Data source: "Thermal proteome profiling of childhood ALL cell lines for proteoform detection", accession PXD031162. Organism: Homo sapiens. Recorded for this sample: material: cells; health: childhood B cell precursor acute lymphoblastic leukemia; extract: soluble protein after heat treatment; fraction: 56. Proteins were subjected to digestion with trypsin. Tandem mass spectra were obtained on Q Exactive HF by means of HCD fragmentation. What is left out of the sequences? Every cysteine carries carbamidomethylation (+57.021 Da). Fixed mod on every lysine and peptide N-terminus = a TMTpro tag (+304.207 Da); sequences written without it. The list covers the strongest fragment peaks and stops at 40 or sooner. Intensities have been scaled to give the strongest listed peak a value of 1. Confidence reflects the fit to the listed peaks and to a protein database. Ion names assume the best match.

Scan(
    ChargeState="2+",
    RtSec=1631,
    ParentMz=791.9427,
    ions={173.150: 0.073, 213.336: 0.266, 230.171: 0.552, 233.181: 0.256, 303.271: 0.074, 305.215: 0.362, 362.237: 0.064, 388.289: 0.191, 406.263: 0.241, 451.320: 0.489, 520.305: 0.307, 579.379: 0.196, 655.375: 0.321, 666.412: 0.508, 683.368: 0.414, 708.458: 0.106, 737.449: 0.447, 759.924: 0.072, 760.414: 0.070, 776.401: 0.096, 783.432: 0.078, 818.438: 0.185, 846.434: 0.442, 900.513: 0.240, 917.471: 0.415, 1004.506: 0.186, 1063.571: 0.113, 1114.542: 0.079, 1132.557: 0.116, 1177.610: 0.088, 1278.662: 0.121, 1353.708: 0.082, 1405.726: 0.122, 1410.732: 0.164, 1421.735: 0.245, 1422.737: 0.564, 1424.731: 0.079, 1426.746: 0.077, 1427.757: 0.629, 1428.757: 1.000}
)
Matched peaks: y1 (451.320); y2 (579.379); y3 (666.412); y4 (737.449); y5 (900.513); y6 (1063.571); y7 (1177.610); b1 (406.263); b2 (520.305); b3 (683.368); b4 (846.434); b5 (917.471); b6 (1004.506); b7 (1132.557); b7-18 (1114.542); a3 (655.375); a4 (818.438); precursor-17^2 (783.432); whole tag (305.215)
Proposed peptide: TNYYASQK - high, 99%
Monoisotopic mass: 1581.8648 Da
Share of listed intensity explained: 52%
Backbone bonds with an ion: 7 of 7
Protein: Endoplasmin (HSP90B1, P14625)
Precursor neutral mass: 1581.871 Da
Residues the ladder does not order: none